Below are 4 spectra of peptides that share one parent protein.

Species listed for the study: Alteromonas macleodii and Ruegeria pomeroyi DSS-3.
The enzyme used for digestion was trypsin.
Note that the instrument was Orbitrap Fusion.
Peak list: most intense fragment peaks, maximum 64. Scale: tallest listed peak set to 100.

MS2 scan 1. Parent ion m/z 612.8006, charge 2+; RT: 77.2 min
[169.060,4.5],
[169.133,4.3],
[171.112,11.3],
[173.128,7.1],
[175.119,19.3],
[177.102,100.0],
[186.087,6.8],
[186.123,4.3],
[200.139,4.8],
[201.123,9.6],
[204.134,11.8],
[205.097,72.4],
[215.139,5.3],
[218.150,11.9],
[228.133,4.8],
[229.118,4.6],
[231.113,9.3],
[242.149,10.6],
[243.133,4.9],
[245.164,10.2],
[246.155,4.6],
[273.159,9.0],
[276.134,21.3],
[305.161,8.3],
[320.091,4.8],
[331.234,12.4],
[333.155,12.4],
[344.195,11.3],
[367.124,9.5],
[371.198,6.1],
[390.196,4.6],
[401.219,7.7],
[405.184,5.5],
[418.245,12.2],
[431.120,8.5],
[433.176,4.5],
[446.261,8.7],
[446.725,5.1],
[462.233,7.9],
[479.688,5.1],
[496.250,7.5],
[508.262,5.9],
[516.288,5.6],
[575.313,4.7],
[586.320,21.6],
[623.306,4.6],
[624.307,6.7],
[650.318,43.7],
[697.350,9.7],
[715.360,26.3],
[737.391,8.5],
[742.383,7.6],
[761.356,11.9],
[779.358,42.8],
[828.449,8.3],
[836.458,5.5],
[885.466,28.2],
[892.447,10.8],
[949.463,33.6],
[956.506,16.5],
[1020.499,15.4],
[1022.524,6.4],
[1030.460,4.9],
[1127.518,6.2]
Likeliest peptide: GFAGLEGM[+15.9949]DLAK, very strong
Fragment matches:
218.150: y2
331.234: y3
446.261: y4
650.318: y6
779.358: y7
892.447: y8
446.725: y8++
949.463: y9
1020.499: y10
205.097: b2
276.134: b3
333.155: b4
200.139: y2-H2O
201.123: y2-NH3
586.320: y6-CH4SO
715.360: y7-CH4SO
761.356: y7-H2O
828.449: y8-CH4SO
885.466: y9-CH4SO
956.506: y10-CH4SO
177.102: a2
305.161: a4
171.112: internal GL
215.139: internal LE-CO
229.118: internal DL
242.149: internal AGL
243.133: internal LE
320.091: internal GM[+15.9949]D
433.176: internal GM[+15.9949]DL

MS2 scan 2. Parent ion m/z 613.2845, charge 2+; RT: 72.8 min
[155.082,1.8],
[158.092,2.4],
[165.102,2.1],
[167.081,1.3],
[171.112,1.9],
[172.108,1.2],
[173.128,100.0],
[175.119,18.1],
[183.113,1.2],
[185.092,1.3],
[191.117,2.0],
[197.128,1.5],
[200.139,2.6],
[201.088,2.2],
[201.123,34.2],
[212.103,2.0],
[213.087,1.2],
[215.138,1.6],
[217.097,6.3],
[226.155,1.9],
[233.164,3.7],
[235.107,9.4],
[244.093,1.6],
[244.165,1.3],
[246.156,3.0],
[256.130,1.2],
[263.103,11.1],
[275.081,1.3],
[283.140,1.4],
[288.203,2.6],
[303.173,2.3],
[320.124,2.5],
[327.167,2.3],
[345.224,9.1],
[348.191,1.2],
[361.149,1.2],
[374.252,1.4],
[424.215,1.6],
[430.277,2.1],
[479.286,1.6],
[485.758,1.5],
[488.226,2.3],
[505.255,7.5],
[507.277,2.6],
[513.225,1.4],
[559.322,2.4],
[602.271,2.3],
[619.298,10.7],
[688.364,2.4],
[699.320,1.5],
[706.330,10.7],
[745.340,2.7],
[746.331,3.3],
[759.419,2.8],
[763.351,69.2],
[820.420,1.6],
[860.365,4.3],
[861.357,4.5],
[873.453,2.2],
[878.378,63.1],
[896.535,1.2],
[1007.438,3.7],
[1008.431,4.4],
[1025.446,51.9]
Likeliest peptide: SLFDGSNC[+57.0215]GIR, very strong
Fragment matches:
175.119: y1
288.203: y2
345.224: y3
505.255: y4
619.298: y5
706.330: y6
763.351: y7
878.378: y8
1025.446: y9
513.225: y9++
201.123: b2
348.191: b3
158.092: y1-NH3
488.226: y4-NH3
602.271: y5-NH3
745.340: y7-H2O
746.331: y7-NH3
860.365: y8-H2O
861.357: y8-NH3
1007.438: y9-H2O
183.113: b2-H2O
173.128: a2
171.112: internal GI
235.107: internal FD-CO
263.103: internal FD
275.081: internal NC[+57.0215]
320.124: internal FDG

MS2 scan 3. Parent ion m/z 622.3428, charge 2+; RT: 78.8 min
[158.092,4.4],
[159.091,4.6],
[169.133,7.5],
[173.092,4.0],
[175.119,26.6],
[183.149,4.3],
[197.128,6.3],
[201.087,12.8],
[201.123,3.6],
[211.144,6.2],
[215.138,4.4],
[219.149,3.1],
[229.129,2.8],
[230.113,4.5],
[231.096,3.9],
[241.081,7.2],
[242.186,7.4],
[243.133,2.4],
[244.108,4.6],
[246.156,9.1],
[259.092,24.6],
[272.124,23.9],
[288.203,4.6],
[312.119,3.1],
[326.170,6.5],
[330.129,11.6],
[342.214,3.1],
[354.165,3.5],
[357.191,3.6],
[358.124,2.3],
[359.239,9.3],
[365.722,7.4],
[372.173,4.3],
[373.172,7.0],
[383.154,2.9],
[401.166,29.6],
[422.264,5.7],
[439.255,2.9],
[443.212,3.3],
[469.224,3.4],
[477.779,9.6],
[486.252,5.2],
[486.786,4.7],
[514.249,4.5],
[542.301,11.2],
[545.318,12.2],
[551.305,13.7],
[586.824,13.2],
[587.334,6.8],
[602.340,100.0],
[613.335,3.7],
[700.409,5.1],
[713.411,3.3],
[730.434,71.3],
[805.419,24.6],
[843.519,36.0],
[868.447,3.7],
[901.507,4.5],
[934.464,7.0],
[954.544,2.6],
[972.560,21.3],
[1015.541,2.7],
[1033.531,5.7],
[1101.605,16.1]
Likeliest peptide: AAEELKGWLAR, very strong
Fragment matches:
175.119: y1
246.156: y2
359.239: y3
545.318: y4
602.340: y5
730.434: y6
365.722: y6++
843.519: y7
422.264: y7++
972.560: y8
486.786: y8++
1101.605: y9
551.305: y9++
586.824: y10++
272.124: b3
401.166: b4
514.249: b5
158.092: y1-NH3
229.129: y2-NH3
342.214: y3-NH3
713.411: y6-NH3
954.544: y8-H2O
477.779: y8-H2O++
542.301: y9-H2O++
383.154: b4-H2O
373.172: a4
486.252: a5
613.335: prec-H2O++
173.092: internal AE-CO
201.087: internal AE
215.138: internal EL-CO
231.096: internal EE-CO
241.081: internal EE-H2O
242.186: internal LK
243.133: internal EL
244.108: internal GW
259.092: internal EE
312.119: internal AEE-H2O
330.129: internal AEE
354.165: internal EEL-H2O
357.191: internal GWL
372.173: internal EEL
443.212: internal AEEL
159.091: immonium W

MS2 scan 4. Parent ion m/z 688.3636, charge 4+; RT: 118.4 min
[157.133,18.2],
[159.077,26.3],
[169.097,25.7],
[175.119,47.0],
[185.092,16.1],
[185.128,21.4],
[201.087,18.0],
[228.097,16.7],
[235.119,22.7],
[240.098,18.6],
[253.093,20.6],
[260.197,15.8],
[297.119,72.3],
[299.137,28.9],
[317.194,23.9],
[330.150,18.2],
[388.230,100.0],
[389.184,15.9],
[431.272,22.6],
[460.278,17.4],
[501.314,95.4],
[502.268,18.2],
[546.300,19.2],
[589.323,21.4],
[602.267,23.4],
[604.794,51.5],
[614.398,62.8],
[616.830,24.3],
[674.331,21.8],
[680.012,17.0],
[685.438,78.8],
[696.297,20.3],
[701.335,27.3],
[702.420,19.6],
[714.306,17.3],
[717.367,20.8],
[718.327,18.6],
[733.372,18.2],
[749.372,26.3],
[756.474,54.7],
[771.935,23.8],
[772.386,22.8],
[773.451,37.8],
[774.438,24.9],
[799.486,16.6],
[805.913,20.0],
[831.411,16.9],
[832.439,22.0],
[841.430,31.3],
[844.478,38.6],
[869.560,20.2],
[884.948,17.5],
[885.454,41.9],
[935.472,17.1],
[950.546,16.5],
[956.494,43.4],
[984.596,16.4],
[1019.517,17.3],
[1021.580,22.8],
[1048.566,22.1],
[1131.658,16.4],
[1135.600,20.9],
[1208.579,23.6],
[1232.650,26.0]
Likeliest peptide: [-17.0265]-QQGAPHVALAHDPEGKFDLAALIAAAR, very strong
Fragment matches:
175.119: y1
317.194: y3
388.230: y4
501.314: y5
614.398: y6
685.438: y7
756.474: y8
869.560: y9
1131.658: y11
771.935: y15++
240.098: b2
297.119: b3
602.267: b6
701.335: b7
885.454: b9
956.494: b10
1208.579: b12
604.794: b12++
157.133: internal AL-CO
169.097: internal AP
185.128: internal AL
235.119: internal PH
253.093: internal HD
Further peaks fit a co-eluting peptide: TGSAYYAPATSAIEM[+15.9949]AEAYLKDQKR (4+), giving b2 159.077, y3 431.272, y4 546.300, b7 714.306, y7 950.546, y8 1021.580

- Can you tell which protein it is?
  Carbamoyl phosphate synthase small chain (carA, Q5LTN6, Ruegeria pomeroyi).

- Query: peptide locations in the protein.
  AAEELKGWLAR (100-110), QQGAPHVALAHDPEGKFDLAALIAAAR (130-156), GFAGLEGMDLAK (157-168), SLFDGSNCGIR (338-348).

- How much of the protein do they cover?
  The covered part amounts to 61 of 388 residues (16%).